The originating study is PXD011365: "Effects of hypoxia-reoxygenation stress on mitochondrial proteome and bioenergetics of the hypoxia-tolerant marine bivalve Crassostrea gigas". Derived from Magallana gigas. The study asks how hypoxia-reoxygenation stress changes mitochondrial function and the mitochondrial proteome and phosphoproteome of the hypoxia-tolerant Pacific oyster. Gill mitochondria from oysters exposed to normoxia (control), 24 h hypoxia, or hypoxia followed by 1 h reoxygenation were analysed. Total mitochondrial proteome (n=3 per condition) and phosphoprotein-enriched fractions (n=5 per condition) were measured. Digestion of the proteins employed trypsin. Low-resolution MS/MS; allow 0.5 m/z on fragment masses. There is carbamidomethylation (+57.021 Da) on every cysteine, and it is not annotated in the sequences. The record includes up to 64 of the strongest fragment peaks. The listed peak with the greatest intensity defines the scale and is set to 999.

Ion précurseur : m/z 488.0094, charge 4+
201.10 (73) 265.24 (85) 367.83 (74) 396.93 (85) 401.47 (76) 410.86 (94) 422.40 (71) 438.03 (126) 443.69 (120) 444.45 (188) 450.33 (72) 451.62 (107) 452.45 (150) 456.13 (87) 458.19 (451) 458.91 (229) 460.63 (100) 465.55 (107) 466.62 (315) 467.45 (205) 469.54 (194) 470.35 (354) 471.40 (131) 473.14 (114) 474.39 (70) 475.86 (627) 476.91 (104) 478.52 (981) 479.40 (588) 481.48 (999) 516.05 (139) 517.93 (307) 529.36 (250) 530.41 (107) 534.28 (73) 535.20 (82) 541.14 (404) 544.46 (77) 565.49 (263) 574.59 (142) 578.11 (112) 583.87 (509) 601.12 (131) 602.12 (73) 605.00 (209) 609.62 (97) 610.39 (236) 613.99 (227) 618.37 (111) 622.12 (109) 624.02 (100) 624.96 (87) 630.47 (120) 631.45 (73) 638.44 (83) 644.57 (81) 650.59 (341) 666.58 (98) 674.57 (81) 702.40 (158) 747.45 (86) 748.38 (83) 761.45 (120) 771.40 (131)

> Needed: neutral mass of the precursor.
Neutral mass: 1948.008 Da; formula: (m/z − 1.00728) × 4.

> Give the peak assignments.
458.19 -> y8^2; 516.05 -> y9^2; 622.12 -> y11^2; 650.59 -> y12^2; 541.14 -> y15^3; 583.87 -> y16^3; 201.10 -> b2; 410.86 -> b8^2; 517.93 -> b10^2; 574.59 -> b11^2; 565.49 -> y10^2 or b11-H2O^2

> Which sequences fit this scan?
  AEKPSHGIVDIANKENAR: secure

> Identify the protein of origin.
UspA domain-containing protein (A0A8W8M1R8), residues 88 to 105 (shared; other genes: 1).

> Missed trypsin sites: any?
Missed sites: 1, after K14.

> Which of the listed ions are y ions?
y8, y9, y11, y12, y15 and y16.

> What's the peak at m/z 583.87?
Ion y16^3 is the peak at m/z 583.87: the last 16 residues (KPSHGIVDIANKENAR), charge 3+.